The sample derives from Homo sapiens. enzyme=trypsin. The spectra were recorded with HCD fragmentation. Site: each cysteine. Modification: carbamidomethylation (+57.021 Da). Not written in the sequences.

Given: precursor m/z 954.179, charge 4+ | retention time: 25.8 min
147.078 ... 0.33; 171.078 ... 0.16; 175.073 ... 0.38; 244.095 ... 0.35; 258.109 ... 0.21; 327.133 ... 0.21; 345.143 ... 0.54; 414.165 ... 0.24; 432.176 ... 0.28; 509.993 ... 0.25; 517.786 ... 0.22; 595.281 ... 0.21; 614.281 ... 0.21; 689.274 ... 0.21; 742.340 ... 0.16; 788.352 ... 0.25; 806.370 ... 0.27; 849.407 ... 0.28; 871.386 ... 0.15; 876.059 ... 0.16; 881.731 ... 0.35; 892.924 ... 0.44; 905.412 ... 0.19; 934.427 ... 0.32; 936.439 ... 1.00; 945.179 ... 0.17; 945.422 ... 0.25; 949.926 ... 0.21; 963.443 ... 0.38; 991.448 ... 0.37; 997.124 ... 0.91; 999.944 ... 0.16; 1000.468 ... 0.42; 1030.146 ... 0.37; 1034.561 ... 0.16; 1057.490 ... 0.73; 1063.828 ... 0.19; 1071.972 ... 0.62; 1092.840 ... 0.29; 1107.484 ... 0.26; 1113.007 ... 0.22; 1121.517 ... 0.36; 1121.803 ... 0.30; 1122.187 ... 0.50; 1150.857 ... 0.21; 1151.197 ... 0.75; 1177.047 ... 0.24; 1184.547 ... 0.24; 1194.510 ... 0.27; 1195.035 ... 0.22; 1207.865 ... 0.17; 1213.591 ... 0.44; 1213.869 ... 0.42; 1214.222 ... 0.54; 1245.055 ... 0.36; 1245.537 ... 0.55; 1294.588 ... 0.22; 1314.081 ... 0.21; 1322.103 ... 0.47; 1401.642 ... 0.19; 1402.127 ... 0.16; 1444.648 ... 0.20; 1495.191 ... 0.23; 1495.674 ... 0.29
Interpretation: SSSTSSSTVTSSAGSEQQNQSSSGSESTDKGSSRSSTPK selected as M+1 (fairly confident, 90%)
Share of listed intensity explained: 58%
Backbone bonds with an ion: 18 of 38
Observed mass: 3812.687 Da (M+1 peak)
Stretches of unproven order: G14-Q17, S23-D29, K30-K39
Fragment annotation: a2+ = 147.078, b2+ = 175.073, b3-H2O+ = 244.095, internal-EQ = 258.109, b4-H2O+ = 345.143, b5-H2O+ = 432.176, y10++ = 517.786, b9-H2O+ = 806.370, y17++ = 849.407, y26+++ = 881.731, y18++ = 892.924, y27+++ = 905.412, y28+++ = 934.427, y19++ = 936.439, y29+++ = 963.443, y20-H2O++ = 991.448, y30+++ = 997.124, y20++ = 1000.468, y31+++ = 1030.146, y10+ = 1034.561, y21++ = 1057.490, y32+++ = 1063.828, y33+++ = 1092.840, y22-NH3++ = 1113.007, y22++ = 1121.517, y35+++ = 1150.857, y35+++ 13C = 1151.197, y23-NH3++ = 1177.047, y36+++ = 1184.547, y26++ = 1322.103, y29++ = 1444.648, y30++ = 1495.191